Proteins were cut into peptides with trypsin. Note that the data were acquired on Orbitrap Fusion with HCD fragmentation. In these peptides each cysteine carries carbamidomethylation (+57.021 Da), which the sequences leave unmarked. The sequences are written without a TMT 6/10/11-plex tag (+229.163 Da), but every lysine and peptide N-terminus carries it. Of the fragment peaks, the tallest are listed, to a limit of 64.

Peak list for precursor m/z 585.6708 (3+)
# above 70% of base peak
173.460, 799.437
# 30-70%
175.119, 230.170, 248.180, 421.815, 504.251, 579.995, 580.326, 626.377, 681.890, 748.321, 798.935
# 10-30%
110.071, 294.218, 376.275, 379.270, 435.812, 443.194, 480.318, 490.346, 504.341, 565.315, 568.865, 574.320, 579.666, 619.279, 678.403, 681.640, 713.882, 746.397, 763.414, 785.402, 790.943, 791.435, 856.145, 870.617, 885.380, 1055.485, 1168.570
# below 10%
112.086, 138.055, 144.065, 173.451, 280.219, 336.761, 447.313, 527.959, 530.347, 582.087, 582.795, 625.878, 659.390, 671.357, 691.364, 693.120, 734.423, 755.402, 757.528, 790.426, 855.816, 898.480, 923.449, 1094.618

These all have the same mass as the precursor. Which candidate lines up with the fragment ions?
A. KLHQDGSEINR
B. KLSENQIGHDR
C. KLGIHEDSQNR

C, peptide KLGIHEDSQNR.

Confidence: 0.99
Matched peaks: immonium H at 110.071, immonium R-NH3 at 112.086, y1 at 175.119, tag ion at 230.170, b1++ at 294.218, b3++ at 379.270, b4++ at 435.812, y7++ at 443.194, y4 at 504.251, b5++ at 504.341, b6++ at 568.865, parent-H2O+++ at 579.666, parent-NH3+++ at 579.995, parent-NH3+++ 13C at 580.326, y5 at 619.279, b7++ at 626.377, y6 at 748.321, b3 at 757.528, b10++ at 790.943, b4 at 870.617, y7 at 885.380, y9 at 1055.485, y10 at 1168.570